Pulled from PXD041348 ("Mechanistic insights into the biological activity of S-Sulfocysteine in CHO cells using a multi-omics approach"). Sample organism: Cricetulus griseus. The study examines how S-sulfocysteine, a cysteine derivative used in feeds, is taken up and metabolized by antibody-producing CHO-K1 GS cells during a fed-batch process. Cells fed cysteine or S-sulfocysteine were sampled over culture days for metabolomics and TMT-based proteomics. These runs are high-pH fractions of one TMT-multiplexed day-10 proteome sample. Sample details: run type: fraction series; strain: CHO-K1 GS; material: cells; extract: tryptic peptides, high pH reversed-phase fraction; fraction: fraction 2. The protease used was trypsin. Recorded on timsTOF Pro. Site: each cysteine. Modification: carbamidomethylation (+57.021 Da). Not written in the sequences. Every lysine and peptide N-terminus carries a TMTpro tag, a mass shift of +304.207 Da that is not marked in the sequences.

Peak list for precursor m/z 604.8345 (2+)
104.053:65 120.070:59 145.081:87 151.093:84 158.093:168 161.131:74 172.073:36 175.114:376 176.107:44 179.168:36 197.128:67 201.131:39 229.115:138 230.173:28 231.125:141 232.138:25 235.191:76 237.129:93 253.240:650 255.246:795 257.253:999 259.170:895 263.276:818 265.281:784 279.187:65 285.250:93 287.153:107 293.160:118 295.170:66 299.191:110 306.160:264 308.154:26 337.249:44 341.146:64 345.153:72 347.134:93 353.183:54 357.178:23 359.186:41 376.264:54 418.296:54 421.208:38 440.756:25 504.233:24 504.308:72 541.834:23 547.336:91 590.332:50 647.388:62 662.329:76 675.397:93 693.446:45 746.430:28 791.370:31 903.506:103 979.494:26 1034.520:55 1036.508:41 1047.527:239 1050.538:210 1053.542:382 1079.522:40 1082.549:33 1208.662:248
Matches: unidentified
Neutral mass: 1207.654 Da